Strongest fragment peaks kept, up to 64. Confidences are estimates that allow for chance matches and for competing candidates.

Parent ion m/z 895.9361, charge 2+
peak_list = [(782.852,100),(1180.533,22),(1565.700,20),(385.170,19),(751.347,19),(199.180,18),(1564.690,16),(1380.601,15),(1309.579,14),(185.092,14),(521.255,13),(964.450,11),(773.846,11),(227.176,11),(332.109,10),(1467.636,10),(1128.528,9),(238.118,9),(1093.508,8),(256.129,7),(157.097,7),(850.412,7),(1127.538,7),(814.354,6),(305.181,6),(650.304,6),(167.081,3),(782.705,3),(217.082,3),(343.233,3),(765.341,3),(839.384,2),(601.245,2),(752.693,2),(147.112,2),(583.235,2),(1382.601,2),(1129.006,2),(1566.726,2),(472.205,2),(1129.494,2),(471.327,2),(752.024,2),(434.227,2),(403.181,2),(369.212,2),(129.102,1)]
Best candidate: ILPSAESENVTESEGTK, confident
PTMs: none
Elemental formula: C74H123N19O32
Cleavages seen: 15 of 16
Protein's organism: Nezara viridula
Measured neutral mass: 1789.858 Da
Annotated peaks:
y1 147.112
y3 305.181
y4 434.227
y5 521.255
y6 650.304
y7 751.347
y8 850.412
y9 964.450
y10 1093.508
y11 1180.533
y12 1309.579
y13 1380.601
y14 1467.636
y15 1564.690
y15++ 782.852
y16++ 839.384
b2 227.176
y1-H2O 129.102
y15-H2O++ 773.846
a2 199.180
int PS-CO 157.097
int PS-H2O 167.081
int PS 185.092
int ES 217.082
int PSA-H2O 238.118
int PSA 256.129
int LPSA 369.212
int PSAE 385.170
int PSAES 472.205
int PSAESE 601.245
y15 isotope 1565.700

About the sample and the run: The sample originates from Nezara viridula. Sample details: material: salivary glands; sex and stage: mature female; extract: soluble protein extract, trypsin digest. The protease here was trypsin. Spectra were acquired on Q Exactive Plus.